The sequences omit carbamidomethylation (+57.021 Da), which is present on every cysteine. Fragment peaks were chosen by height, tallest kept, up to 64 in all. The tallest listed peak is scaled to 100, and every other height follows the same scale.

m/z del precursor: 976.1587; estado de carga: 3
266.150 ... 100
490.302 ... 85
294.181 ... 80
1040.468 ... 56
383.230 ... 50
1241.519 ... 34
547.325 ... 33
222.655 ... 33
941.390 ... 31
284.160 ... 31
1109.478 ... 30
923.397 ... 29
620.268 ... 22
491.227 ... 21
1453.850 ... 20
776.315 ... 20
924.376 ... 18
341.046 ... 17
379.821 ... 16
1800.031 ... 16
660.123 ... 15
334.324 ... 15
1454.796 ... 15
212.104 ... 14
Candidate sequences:
#1 [-17.0265]-QLHEESSFVSNPAPSVVVQTM[+15.9949]LGPVFK (prob. 90%)
Modifications: cyclisation to pyroglutamate on the N-terminus and oxidation on M21
Chemical formula: C132H204N32O41S
Theoretical neutral mass: 2925.4582 Da
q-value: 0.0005
From protein: Translation elongation factor IF5A C-terminal domain-containing protein (SMACR_01601, A0A8S8ZZ67)
Location: 78-104
Taxon: Sordaria macrospora
Order not fixed by the main ion series: Q1-E4, S6-F8, S10-L22, P24-V25, F26-K27
Peak assignments: 266.15 = PAP internal, 490.30 = y4, 294.18 = y2, 1040.47 = b9, 383.23 = PSVV internal, 547.33 = y5, 941.39 = b8, 284.16 = PSV internal, 1109.48 = b10-H2O, 923.40 = b8-H2O, 620.27 = b5, 491.23 = b4, 1453.85 = y14-CH4SO, 776.32 = b7-H2O, 924.38 = b8-NH3, 212.10 = NP internal

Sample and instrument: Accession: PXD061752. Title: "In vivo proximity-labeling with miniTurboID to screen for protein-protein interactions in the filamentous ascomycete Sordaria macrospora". This sample is of Sordaria macrospora origin. Recorded for this sample: material: mycelium, biotin affinity-enriched proteins; medium: Biomalt maize medium. Proteins were subjected to digestion with trypsin. Recorded on Q Exactive HF. Peaks come from MaxQuant's processed lists, in which most multiply charged fragments are given as 1+.